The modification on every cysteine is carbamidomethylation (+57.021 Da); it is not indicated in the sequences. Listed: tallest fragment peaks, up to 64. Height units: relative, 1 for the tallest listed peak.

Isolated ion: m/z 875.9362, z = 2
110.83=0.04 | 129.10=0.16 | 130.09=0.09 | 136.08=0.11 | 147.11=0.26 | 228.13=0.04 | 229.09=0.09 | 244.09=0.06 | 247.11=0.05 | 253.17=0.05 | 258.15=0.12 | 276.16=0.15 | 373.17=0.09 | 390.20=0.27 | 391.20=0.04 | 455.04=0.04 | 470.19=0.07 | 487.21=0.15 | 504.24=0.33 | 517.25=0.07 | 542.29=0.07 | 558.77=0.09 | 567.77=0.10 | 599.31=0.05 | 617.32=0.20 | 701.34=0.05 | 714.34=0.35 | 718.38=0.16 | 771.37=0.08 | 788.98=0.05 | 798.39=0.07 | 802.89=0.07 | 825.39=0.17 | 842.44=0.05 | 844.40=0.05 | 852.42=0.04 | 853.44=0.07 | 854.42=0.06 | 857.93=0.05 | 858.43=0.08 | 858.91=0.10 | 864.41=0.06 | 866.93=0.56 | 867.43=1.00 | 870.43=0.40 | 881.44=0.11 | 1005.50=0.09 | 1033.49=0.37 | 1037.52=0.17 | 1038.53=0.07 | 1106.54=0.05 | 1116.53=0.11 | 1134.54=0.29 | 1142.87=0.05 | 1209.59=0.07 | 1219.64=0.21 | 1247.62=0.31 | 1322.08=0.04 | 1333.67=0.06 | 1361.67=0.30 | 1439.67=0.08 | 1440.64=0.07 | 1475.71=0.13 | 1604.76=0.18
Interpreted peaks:
m/z 129.10: y1-18
m/z 130.09: y1-17
m/z 136.08: Y immonium
m/z 147.11: y1
m/z 228.13: int LN
m/z 229.09: int NN
m/z 244.09: int NE
m/z 258.15: y2-18
m/z 276.16: y2
m/z 373.17: y3-17
m/z 390.20: y3
m/z 487.21: y4-17
m/z 504.24: y4
m/z 517.25: b9^2+
m/z 542.29: b4
m/z 558.77: b10-18^2+
m/z 567.77: b10^2+
m/z 599.31: b5
m/z 617.32: y5
m/z 701.34: y6-17
m/z 714.34: b6
m/z 718.38: y6
m/z 771.37: b7
m/z 798.39: y14^2+
m/z 802.89: b14^2+
m/z 842.44: a8
m/z 852.42: b8-18
m/z 864.41: y7-17
m/z 866.93: parent-18^2+
m/z 867.43: parent-17^2+
m/z 870.43: b8
m/z 881.44: y7
m/z 1005.50: a9
m/z 1033.49: b9
m/z 1037.52: y9
m/z 1116.53: b10-18
m/z 1134.54: b10
m/z 1209.59: y11
m/z 1247.62: b11
m/z 1333.67: a12
m/z 1361.67: b12
m/z 1439.67: y13
m/z 1475.71: b13
m/z 1604.76: b14
Possible peptides:
#1 [Acetyl]-LRTEGDGVYTLNNEK: 99%
PTMs: acetylation on the N-terminus | Precursor error: +2.6 ppm | Matched intensity: 85% | Bonds covered: 13 of 14 | From protein: Haptoglobin (HP, P00738) | Order not shown by the fragments: T3-E4

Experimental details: The sample was prepared from Homo sapiens. Proteins were cut into peptides with trypsin. MS/MS fragmentation: HCD.